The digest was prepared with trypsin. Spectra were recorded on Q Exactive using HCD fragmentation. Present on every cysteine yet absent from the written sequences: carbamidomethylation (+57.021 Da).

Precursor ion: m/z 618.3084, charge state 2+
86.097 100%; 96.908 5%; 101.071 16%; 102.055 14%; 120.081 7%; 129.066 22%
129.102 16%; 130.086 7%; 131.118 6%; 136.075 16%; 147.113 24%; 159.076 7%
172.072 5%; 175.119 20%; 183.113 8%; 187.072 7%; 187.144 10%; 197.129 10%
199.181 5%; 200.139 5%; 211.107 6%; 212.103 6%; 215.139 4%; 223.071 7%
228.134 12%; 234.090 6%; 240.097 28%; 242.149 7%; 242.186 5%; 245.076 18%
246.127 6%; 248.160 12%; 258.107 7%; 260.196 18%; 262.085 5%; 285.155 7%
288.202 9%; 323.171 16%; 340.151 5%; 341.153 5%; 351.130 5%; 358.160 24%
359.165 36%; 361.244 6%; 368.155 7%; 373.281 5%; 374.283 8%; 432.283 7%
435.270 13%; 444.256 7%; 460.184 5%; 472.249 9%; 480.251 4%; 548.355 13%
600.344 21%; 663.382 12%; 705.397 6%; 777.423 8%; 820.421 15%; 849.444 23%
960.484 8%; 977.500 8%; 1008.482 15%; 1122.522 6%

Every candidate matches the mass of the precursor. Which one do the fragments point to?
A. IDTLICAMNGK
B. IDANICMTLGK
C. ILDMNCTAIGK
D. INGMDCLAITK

Final answer: D, INGMDCLAITK. Count the b and y ions that match: 2 for A, 2 for B, 2 for C and 10 for D.

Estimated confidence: 0.99
What each peak is: 86.097 is L/I immonium | 147.113 is y1 | 129.102 is y1-H2O | 820.421 is y7 | 1008.482 is y9 | 248.160 is y2 | 228.134 is b2 | 130.086 is y1-NH3 | 285.155 is b3 | 432.283 is y4 | 361.244 is y3 | 211.107 is b2-NH3 | 705.397 is y6 | 1122.522 is y10 | 200.139 is a2 | 460.184 is int. DCLA
Probably co-isolated: EQQGEDLFLR (2+), giving 175.119 is y1 | 258.107 is b2 | 288.202 is y2 | 435.270 is y3 | 548.355 is y4 | 663.382 is y5 | 849.444 is y7 | 977.500 is y8